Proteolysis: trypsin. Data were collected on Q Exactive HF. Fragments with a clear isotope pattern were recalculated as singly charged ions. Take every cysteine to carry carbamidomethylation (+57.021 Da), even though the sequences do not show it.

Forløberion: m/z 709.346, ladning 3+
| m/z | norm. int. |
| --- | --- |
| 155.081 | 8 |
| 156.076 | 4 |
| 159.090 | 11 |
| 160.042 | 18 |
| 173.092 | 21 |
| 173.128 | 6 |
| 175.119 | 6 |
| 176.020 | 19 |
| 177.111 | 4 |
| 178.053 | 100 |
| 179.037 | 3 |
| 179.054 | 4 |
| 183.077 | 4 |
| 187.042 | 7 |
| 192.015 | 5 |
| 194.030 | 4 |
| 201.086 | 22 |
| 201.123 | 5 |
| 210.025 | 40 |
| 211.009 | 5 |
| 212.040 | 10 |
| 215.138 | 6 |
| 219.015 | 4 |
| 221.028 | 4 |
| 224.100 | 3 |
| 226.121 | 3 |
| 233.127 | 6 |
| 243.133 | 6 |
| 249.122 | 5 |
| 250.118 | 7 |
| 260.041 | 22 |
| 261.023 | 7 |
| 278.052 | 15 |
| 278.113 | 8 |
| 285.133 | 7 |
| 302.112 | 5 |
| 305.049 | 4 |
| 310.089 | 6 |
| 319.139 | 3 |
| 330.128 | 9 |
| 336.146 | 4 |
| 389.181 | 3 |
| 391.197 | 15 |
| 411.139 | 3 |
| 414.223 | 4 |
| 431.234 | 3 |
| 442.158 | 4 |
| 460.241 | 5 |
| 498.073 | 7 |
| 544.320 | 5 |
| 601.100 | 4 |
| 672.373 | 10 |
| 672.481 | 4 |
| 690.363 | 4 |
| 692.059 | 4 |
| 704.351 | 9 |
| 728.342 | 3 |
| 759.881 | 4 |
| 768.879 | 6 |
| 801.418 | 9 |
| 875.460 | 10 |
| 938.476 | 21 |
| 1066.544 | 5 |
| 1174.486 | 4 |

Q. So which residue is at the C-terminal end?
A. Arginine, written R.

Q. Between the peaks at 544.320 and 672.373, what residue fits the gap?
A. For a gap of 128.053, the match is glutamine (Q), with residue mass 128.059.

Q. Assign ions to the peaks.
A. y1 = 175.119; y3 = 431.234; y4 = 544.320; y5 = 672.373; y6 = 801.418; y7 = 938.476; y8 = 1066.544; y12(2+) = 704.351; y13(2+) = 768.879; b2 = 201.086; b3 = 330.128; y13-H2O(2+) = 759.881; b2-H2O = 183.077; a2 = 173.092

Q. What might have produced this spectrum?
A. AEEFLEAAAQQHEQLQQR
How sure: near certain